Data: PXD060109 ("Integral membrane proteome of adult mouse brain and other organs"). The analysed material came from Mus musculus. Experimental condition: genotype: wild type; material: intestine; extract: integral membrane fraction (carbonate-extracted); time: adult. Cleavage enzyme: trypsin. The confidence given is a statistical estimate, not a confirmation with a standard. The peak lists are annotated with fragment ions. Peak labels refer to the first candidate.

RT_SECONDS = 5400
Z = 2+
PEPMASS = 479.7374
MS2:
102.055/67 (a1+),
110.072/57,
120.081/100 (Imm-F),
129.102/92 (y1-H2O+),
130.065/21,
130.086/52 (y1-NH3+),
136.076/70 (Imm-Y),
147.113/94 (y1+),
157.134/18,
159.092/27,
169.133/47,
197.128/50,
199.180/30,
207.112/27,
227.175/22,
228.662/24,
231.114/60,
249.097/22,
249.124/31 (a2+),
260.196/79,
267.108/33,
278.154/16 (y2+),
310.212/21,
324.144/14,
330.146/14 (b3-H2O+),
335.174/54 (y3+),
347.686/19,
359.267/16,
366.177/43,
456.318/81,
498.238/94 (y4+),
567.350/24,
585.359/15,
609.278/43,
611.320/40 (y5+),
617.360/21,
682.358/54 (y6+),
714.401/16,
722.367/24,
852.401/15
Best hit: EFALYGMK
Est. probability: 99%
Modified residues: none; Formula: C45H67N9O12S; Intensity explained: 47%; Cleavages seen: 6 of 7; Protein match: Neutral ceramidase (Asah2, Q9JHE3); Location: 532-539; Order not shown by the fragments: E1-F2
Looks chimeric with: VEHWGLEEPVLK, charge 3, m/z 479.26; its peaks: y2+ 260.20, y3+ 359.27, b3+ 366.18, y4+ 456.32, y5+ 585.36, b5+ 609.28, y6+ 714.40